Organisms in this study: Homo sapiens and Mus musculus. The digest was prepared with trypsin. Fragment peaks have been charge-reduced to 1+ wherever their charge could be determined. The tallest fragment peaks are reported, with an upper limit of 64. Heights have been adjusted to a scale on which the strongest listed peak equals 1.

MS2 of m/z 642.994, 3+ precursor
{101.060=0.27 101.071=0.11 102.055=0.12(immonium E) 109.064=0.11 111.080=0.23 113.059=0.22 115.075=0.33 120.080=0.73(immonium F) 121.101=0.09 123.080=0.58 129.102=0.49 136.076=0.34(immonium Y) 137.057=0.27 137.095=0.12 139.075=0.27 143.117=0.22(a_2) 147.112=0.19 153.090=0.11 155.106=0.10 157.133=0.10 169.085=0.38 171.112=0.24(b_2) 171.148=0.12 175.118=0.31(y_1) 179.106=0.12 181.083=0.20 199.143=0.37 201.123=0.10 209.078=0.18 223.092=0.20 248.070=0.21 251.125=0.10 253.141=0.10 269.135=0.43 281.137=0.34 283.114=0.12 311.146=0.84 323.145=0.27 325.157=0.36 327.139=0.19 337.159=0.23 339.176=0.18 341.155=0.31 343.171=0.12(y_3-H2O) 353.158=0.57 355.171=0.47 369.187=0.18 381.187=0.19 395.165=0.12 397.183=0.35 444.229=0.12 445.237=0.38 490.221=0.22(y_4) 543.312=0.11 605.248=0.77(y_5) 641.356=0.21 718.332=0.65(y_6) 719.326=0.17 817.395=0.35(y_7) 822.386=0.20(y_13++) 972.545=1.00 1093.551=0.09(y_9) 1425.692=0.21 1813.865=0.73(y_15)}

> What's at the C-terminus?
R = arginine.

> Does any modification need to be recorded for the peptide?
Modified: yes (carbamidomethylation on C6).

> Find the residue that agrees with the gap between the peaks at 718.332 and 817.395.
Observed 99.063, residue mass 99.068, matched to valine (V).

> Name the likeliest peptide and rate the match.
IGLDFC[Carbamidomethyl]KYLVLDEADR, probability 99%

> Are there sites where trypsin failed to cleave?
1; cleavage was missed after K7.

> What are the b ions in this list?
b2.